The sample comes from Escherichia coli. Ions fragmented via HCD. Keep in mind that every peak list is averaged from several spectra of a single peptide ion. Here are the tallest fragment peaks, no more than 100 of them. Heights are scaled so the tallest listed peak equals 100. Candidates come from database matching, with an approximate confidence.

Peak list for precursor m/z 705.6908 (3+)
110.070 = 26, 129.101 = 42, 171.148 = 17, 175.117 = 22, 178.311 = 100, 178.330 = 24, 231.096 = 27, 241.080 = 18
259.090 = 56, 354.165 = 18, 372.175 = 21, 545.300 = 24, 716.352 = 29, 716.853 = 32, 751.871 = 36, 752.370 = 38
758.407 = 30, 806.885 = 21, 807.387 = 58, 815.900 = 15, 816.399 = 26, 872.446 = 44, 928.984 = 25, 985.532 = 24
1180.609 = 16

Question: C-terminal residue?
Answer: Residue: arginine (R).

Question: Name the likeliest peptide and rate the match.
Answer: EEIIQAHDGHNLNVQLER (prob. 99%)

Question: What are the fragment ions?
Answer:
  110.070 H immonium
  175.117 y1
  231.096 a2
  241.080 b2-H2O
  259.090 b2
  354.165 b3-H2O
  372.175 b3
  545.300 y4
  716.352 y12++
  716.853 y12++ iso1
  751.871 y13++
  752.370 y13++ iso1
  758.407 y6
  806.885 y14-H2O++
  807.387 y14-NH3++
  815.900 y14++
  816.399 y14++ iso1
  872.446 y15++
  928.984 y16++
  985.532 y8

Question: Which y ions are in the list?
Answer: y1, y4, y6, y8, y12, y13, y14, y15 and y16.